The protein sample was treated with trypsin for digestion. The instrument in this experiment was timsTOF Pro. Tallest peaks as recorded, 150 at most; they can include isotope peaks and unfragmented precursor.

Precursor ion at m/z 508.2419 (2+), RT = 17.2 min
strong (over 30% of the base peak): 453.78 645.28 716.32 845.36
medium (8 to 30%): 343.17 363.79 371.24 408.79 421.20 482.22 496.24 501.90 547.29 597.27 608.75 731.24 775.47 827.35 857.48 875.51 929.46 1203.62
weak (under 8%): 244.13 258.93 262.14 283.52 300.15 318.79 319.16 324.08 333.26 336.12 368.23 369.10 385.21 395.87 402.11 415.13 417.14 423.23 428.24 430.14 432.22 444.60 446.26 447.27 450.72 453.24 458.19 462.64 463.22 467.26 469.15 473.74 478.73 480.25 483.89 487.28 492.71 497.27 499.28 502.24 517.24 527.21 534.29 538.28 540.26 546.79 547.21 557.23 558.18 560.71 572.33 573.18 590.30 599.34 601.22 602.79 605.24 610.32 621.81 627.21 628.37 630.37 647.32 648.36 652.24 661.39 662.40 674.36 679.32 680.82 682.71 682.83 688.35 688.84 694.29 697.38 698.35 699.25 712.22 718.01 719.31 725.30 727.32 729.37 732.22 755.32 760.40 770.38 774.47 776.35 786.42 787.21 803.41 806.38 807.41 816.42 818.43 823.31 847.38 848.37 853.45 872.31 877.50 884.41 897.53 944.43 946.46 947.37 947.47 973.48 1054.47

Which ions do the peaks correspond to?
262.14 is y2 +DK; 319.16 is y3 +G; 482.22 is y4 +Y; 645.28 is y5 +Y; 716.32 is y6 +A; 845.36 is y7 +E; 944.43 is y8 +V; 300.15 is b3 +AVE; 244.13 is y2-H2O; 827.35 is y7-H2O; 336.12 is YGD internal; 463.22 is VEAY internal; 527.21 is EAYY internal

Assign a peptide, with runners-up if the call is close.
{"AVEAYYGDK": "high"}

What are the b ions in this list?
b3.

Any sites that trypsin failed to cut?
The peptide contains none.

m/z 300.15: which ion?
The peak at m/z 300.15 is b3: the first 3 residues (AVE), charge 1+.

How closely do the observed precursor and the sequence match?
Taking 508.2402 as the calculated m/z, the error equals +3.4 ppm.